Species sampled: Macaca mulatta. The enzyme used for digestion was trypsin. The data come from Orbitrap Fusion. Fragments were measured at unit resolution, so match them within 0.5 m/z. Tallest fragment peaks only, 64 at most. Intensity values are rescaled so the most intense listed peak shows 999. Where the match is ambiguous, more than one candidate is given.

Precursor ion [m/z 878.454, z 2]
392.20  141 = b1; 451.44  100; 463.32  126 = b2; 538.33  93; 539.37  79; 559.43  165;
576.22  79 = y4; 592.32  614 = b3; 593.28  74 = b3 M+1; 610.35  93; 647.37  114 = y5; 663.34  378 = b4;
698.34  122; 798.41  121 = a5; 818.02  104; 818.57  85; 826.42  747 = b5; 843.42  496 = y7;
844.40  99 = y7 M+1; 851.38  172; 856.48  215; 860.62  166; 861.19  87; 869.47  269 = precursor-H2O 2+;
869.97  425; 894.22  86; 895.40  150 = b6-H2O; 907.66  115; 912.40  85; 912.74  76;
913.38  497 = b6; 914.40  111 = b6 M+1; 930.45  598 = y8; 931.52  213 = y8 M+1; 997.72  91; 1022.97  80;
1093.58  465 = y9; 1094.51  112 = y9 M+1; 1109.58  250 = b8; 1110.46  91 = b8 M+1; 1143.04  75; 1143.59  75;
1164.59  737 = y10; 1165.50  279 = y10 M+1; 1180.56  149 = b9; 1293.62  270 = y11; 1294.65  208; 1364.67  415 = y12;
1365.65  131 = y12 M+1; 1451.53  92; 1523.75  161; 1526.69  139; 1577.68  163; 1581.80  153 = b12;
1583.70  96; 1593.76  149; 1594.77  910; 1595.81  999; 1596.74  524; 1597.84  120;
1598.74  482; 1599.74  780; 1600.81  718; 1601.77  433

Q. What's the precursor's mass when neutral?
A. The expression (m/z − 1.00728) × 2 evaluates to 1754.893 Da.

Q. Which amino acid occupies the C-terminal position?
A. R, arginine.

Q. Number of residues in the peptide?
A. Peptide length = 13 residues.

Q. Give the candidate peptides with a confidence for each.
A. [TMTpro]-SAEAYSPVANTWR - 0.99